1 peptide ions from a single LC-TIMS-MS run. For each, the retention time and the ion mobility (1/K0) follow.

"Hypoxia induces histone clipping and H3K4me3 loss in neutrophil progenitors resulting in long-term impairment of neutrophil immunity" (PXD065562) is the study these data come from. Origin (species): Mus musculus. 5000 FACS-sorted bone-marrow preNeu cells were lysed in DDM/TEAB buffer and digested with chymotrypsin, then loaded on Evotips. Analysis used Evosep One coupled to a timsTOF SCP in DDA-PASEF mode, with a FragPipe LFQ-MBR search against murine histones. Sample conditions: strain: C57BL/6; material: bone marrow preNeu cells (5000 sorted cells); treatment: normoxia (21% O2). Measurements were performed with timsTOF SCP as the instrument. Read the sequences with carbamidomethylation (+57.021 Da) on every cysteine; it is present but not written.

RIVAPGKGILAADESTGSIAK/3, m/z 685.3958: 17.5 min, 1/K0 0.958